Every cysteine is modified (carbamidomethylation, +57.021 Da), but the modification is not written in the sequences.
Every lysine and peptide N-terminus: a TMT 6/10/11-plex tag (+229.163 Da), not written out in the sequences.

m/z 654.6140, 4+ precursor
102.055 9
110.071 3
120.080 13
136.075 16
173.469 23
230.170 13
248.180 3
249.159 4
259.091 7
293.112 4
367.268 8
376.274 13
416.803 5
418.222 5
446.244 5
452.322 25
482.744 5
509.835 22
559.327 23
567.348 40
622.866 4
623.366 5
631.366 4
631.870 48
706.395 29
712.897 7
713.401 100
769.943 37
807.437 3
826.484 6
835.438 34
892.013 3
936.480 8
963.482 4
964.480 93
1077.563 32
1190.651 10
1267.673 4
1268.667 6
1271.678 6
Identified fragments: 376.27 (y1 +K) | 367.27 (y2^2 +K) | 416.80 (y3^2 +V) | 452.32 (y4^2 +A) | 509.84 (y5^2 +D) | 567.35 (y6^2 +D) | 631.87 (y7^2 +E) | 713.40 (y8^2 +Y) | 769.94 (y9^2 +L) | 826.48 (y10^2 +L) | 446.24 (b2 +ES) | 559.33 (b3 +L) | 706.40 (b4 +F) | 835.44 (b5 +E) | 964.48 (b6 +E) | 1077.56 (b7 +L) | 1190.65 (b8 +L) | 622.87 (y7-H2O^2) | 807.44 (a5) | 936.48 (a6) | 259.09 (int EE) | 293.11 (int YE) | 102.06 (E immonium) | 120.08 (F immonium) | 136.08 (Y immonium) | 230.17 (whole tag) | 623.37 (y7-H2O^2 iso1)
Match: ESLFEELLYEDDAVKK (almost certain)
Formula: C111[13C]12H194N21[15N]3O37
Cleavages seen: 14 of 15
Species: Chaetomium thermophilum

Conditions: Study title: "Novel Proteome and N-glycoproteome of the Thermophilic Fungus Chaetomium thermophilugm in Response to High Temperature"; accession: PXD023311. The sample was taken from Thermochaetoides thermophila. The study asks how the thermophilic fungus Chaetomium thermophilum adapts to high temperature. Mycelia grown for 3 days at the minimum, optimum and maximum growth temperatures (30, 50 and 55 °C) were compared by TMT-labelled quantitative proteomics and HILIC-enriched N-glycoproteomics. The sample: strain: CGMCC 3.17990; material: mycelium; medium: CCM medium; time: 3 days growth; temperature: 30, 50 and 55 °C mixed in one TMT set; fraction: 8. Cleaved with trypsin. Instrument: Q Exactive Plus (fragmentation by HCD).